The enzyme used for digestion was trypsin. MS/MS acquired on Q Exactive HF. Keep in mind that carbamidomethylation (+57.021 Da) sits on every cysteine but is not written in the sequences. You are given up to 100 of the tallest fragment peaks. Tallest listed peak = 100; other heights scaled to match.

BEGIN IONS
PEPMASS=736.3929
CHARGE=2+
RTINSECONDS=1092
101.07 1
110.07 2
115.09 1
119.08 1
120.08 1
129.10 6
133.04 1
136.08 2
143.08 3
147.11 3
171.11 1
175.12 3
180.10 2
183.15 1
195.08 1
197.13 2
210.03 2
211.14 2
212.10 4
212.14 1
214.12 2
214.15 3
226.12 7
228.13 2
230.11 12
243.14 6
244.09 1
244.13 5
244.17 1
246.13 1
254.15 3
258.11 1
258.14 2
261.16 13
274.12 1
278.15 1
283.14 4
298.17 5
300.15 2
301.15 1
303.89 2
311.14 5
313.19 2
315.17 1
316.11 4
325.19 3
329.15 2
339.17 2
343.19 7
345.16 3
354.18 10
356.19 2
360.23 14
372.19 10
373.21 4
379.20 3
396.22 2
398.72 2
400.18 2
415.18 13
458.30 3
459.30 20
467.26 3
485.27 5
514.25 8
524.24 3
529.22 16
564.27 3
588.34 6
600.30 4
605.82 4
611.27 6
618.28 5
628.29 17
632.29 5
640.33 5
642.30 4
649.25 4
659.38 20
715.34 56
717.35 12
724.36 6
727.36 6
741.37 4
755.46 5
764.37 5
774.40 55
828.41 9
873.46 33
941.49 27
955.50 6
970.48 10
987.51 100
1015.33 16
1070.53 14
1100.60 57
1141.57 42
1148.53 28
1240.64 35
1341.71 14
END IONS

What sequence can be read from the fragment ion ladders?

A neutral mass of 1470.771 Da follows from the precursor at m/z 736.3929 with charge 2+.

y series, read from the C-terminus, starting from water plus a proton (19.018):
y1 147.11: +128.09 = K
y2 261.16: +114.05 = N
y3 360.23: +99.07 = V
y4 459.30: +99.07 = V
y5 588.34: +129.04 = E
y6 659.38: +71.04 = A
y7 774.40: +115.02 = D
y8 873.46: +99.06 = V
y9 987.51: +114.05 = N
y10 1100.60: +113.09 = L/I
Interval from the last y ion to the full peptide (MH+): 371.18 = a gap of unknown composition

b ions: N-terminus first, starting mass one proton (1.007):
b2 143.08: +142.07 = a gap consistent with A + A
b3 244.13: +101.05 = T
b4 372.19: +128.06 = Q
b5 485.27: +113.08 = L/I

So far the sequence reads <142.07>TQLNVDAEVVNK, with masses in place of the unread parts. L is written for L/I.

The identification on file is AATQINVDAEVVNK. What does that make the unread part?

AA accounts for the 142.07 gap (calc. 142.074).
Its calculated mass is 1470.768 Da, and the precursor gives 1470.771.

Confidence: very high
Interpreted peaks: 101.07 -> imm. Q, 115.09 -> a2+, 129.10 -> y1-H2O+, 143.08 -> b2+, 147.11 -> y1+, 212.10 -> int. TQ-H2O, 214.12 -> int. NV, 226.12 -> b3-H2O+, 228.13 -> int. IN, 230.11 -> int. TQ, 243.14 -> y2-H2O+, 244.13 -> b3+, 261.16 -> y2+, 283.14 -> int. ATQ-H2O, 300.15 -> int. AEV, 301.15 -> int. ATQ, 313.19 -> int. VVN, 316.11 -> int. DAE, 329.15 -> int. NVD, 354.18 -> b4-H2O+, 360.23 -> y3+, 372.19 -> b4+, 400.18 -> int. NVDA, 415.18 -> int. VDAE, 459.30 -> y4+, 467.26 -> b5-H2O+, 485.27 -> b5+, 588.34 -> y5+, 605.82 -> y11-H2O++, 659.38 -> y6+, 774.40 -> y7+, 873.46 -> y8+, 970.48 -> y9-NH3+, 987.51 -> y9+, 1100.60 -> y10+